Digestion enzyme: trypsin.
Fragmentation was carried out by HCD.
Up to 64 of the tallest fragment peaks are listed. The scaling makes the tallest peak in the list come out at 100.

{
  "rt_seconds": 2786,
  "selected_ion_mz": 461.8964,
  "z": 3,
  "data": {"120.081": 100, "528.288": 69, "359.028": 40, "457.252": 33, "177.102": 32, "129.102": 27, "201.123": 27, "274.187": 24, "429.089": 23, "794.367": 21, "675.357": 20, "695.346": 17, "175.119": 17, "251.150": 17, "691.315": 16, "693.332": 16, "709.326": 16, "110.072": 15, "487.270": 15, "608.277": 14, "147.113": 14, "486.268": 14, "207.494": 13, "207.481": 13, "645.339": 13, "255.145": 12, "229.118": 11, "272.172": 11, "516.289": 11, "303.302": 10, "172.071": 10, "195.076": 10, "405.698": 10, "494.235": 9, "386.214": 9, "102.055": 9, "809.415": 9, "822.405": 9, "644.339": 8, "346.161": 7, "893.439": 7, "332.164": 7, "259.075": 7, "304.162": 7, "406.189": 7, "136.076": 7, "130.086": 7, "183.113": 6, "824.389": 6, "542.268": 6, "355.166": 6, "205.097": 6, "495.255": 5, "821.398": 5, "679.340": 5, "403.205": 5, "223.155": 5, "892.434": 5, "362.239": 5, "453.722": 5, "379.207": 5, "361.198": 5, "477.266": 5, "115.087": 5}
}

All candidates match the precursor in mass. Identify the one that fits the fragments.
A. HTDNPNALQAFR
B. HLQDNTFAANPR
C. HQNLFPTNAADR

B (HLQDNTFAANPR).

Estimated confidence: almost certain
Fragment ions: 175.12 = y_1 | 272.17 = y_2 | 386.21 = y_3 | 457.25 = y_4 | 528.29 = y_5 | 675.36 = y_6 | 251.15 = b_2 | 379.21 = b_3 | 494.24 = b_4 | 608.28 = b_5 | 709.33 = b_6 | 355.17 = b_6 2+ | 255.15 = y_2-NH3 | 361.20 = b_3-H2O | 691.32 = b_6-H2O | 346.16 = b_6-H2O 2+ | 223.16 = a_2 | 110.07 = immonium H | 120.08 = immonium F